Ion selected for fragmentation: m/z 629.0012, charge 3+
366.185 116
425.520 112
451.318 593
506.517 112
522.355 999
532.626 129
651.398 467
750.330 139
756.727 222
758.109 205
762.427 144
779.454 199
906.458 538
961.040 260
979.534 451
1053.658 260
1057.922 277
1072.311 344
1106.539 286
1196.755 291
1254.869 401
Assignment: (tmtpro)-RNSEDEAQEAK(tmtpro) (near certain, 99%)
Modified residues: a TMTpro tag on the N-terminus and a TMTpro tag on K11; Molecular formula: C65[13C]14H131N19[15N]4O29; Error: -0.9 ppm; From protein: NBAS subunit of NRZ tethering complex (NBAS, A2RRP1); Position in protein: 1935-1945; Neutral mass: 1883.982 Da; Residues whose order the peaks leave open: R1-D5, E6-A7
Fragment assignments:
451.318 y1
522.355 y2
651.398 y3
762.427 y4-NH3
779.454 y4
906.458 b5
979.534 y6
1106.539 b7

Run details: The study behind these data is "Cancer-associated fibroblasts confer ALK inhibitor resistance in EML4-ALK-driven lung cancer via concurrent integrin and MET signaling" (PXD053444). Organism(s): Homo sapiens. The sample: run type: fraction series; extract: whole proteome (no phospho-enrichment); tmt channels: vehicle (DMSO) or ALK inhibitor (AL1), monoculture or coculture with fibroblasts, 4 replicates each; fraction: 05. Proteins were proteolysed with trypsin. The instrument in this experiment was Q Exactive.